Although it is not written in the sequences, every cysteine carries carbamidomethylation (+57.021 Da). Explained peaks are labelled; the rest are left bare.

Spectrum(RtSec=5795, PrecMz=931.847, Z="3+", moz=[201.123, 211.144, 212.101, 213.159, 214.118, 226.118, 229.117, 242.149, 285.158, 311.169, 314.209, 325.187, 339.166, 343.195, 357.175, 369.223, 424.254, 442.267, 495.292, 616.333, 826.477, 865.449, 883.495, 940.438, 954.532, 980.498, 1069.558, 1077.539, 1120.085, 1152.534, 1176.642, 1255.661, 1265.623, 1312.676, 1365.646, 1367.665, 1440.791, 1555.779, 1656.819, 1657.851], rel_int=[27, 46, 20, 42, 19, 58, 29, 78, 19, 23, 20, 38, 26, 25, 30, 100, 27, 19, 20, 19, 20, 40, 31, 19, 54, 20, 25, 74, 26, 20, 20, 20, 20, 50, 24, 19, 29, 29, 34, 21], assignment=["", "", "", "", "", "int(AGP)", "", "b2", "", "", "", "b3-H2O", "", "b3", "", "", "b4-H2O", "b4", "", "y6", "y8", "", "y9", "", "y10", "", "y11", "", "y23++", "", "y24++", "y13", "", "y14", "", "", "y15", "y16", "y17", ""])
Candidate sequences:
1. IQTVLVDAIALTDKGSVDAGPLAEVAAR [0.90]
Formula: C122H209N33O41; Cleavages seen: 14 of 27; Protein match: HEAT repeat domain-containing protein (NITMOv2_0196, A0A0K2G6N6); Protein positions: 40-67; Order taken from the database: I1-Q2, V6-L11, S16-V17, P21-L22, A23-R28

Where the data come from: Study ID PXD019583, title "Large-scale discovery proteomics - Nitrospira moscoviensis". This one is from Nitrospira moscoviensis. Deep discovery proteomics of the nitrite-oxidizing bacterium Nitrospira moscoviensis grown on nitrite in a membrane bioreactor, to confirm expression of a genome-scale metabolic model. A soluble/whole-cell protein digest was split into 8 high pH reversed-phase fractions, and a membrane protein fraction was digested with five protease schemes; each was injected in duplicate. Conditions of this sample: run type: fraction series; strain: M-1; genome: NZ_CP011801.1; material: cells; medium: NOB mineral salts medium with nitrite; setting: membrane bioreactor, steady state; extract: soluble protein fraction, high pH reversed-phase fractionated; fraction: high pH fraction 6. Protease: trypsin. The experiment used Q Exactive as its mass spectrometer.